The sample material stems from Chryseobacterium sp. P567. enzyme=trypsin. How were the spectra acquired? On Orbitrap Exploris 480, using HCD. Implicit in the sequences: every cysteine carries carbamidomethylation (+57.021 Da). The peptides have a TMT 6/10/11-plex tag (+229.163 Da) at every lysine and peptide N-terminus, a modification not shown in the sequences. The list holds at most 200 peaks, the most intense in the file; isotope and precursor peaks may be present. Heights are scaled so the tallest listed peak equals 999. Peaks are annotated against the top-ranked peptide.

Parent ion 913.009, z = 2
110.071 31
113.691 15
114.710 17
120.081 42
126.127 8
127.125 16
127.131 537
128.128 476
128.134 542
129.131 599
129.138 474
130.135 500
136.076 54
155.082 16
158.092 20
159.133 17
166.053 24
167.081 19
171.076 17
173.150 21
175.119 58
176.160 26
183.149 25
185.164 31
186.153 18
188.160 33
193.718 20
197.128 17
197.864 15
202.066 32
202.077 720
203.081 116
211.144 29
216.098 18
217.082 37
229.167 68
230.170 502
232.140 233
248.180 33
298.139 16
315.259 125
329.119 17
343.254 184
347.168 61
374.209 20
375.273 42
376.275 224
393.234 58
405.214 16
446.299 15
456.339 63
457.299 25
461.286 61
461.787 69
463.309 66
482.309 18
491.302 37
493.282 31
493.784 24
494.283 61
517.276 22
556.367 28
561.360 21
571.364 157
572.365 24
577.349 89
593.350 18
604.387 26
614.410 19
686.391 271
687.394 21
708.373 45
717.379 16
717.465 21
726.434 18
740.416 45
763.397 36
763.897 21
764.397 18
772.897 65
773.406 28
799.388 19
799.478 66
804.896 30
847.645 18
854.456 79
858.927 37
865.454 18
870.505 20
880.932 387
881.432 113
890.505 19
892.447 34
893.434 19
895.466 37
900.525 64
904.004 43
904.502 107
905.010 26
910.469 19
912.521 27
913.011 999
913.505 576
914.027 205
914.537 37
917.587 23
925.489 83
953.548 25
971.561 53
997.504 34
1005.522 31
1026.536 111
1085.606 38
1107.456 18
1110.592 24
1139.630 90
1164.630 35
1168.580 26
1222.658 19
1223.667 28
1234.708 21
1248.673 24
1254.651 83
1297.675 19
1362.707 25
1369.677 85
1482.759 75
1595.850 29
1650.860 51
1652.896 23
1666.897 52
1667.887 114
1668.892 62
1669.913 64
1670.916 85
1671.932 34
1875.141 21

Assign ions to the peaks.
376.275: y1 +K, 463.309: y2 +S, 577.349: y3 +N, 740.416: y4 +Y, 854.456: y5 +N, 925.489: y6 +A, 1026.536: y7 +T, 1139.630: y8 +I, 1254.651: y9 +D, 1369.677: y10 +D, 1482.759: y11 +L, 343.254: b1 +I, 456.339: b2 +L, 571.364: b3 +D, 686.391: b4 +D, 799.478: b5 +I, 900.525: b6 +T, 971.561: b7 +A, 1085.606: b8 +N, 1248.673: b9 +Y, 1362.707: b10 +N, 953.548: b7-H2O, 315.259: a1, 904.004: p-H2O^2, 904.502: p-NH3^2, 913.011: p^2, 136.076: imm Y, 230.170: cleaved tag, 126.127: reporter, 127.125: reporter, 127.131: reporter, 128.128: reporter, 128.134: reporter, 129.131: reporter, 129.138: reporter, 130.135: reporter, 572.365: b3 iso1, 687.394: b4 iso1, 905.010: p-NH3^2 iso1, 913.505: p^2 iso1

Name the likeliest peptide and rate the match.
ILDDITANYNSK [0.99]

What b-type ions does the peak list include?
b1, b2, b3, b4, b5, b6, b7, b8, b9 and b10.